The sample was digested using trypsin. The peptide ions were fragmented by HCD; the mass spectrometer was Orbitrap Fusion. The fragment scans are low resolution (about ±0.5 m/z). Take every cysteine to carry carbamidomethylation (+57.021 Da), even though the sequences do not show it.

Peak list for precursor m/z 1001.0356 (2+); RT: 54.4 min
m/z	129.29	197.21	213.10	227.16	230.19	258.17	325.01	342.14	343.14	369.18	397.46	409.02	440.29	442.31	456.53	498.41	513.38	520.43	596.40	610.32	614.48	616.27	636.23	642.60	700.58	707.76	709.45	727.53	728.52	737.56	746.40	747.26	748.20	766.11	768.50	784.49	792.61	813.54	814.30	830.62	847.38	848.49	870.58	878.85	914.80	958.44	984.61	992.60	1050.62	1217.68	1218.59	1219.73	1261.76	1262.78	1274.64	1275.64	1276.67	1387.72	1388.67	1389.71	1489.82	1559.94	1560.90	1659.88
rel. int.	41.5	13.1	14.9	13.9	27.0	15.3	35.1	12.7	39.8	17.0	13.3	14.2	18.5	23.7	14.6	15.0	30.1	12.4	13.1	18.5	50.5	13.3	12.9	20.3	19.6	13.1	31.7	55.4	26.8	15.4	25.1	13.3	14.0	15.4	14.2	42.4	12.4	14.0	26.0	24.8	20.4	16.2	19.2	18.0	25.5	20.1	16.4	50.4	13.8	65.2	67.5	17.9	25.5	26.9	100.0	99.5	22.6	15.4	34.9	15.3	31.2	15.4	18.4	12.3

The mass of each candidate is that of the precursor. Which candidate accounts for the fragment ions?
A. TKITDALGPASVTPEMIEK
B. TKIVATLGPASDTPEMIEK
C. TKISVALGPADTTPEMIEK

Best fit: B
Matched b and y ions stand at 5 for A, 14 for B and 6 for C.

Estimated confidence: 0.99
What each peak is: 746.40 (y6), 847.38 (y7 +T), 1217.68 (y11), 1274.64 (y12 +G), 1387.72 (y13 +L), 1559.94 (y15 +AT), 230.19 (b2 +TK), 343.14 (b3 +I), 442.31 (b4 +V), 513.38 (b5 +A), 614.48 (b6 +T), 727.53 (b7 +L), 784.49 (b8 +G), 258.17 (y2-18), 213.10 (b2-17), 596.40 (b6-18), 709.45 (b7-18), 520.43 (y4 or b11(2+)), 728.52 (b7+i), 747.26 (y6+i), 1275.64 (y12+i), 1560.90 (y15+i)